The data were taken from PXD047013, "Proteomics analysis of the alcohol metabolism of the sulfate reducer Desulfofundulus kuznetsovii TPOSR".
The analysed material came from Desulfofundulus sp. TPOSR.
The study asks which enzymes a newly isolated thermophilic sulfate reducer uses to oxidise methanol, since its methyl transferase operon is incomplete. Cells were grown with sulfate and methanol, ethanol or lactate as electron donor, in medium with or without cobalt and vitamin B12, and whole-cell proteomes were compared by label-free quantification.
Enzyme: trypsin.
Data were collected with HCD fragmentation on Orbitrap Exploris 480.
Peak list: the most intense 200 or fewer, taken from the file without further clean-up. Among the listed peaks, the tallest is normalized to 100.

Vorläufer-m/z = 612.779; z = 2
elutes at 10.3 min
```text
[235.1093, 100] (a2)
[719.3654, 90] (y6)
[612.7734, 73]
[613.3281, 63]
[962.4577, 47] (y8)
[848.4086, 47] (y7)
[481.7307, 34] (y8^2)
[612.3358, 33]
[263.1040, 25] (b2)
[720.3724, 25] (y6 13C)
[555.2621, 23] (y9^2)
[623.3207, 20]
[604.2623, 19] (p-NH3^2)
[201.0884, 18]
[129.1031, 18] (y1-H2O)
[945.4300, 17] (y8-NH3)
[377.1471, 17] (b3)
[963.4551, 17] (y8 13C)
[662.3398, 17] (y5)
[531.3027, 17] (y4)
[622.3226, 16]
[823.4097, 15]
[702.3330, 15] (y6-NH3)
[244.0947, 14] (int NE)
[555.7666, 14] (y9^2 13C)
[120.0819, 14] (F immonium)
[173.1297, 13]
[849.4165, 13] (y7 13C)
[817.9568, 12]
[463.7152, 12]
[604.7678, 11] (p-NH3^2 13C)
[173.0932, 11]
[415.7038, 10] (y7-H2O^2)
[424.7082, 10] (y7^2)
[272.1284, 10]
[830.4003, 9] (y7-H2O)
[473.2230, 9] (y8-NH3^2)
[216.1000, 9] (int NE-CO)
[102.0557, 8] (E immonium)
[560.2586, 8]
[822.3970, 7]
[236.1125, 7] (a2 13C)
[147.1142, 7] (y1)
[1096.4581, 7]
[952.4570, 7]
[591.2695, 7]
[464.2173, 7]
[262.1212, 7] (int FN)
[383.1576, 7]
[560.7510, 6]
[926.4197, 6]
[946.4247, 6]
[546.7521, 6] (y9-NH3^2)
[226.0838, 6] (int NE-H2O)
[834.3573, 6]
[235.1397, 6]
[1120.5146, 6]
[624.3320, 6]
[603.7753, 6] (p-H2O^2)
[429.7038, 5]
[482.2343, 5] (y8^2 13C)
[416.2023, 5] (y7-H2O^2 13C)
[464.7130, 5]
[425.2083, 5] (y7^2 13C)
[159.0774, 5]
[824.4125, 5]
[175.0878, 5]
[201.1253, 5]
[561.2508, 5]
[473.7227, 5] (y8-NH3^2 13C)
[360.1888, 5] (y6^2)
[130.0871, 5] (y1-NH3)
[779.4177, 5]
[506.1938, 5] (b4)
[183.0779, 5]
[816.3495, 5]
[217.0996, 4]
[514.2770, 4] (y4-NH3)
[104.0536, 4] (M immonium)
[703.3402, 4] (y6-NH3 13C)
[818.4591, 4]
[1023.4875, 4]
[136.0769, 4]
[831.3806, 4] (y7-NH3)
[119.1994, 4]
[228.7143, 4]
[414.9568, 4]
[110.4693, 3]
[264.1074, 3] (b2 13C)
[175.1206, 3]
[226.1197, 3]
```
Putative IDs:
* DFNEGMNNRK	almost certain, 99%
Molecular formula: C49H77N17O18S | Theoretical neutral mass: 1223.5353 Da | Explained intensity: 61% | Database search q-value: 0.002 | Cleavage: one end was not made by the enzyme | Order taken from the database: N7-R9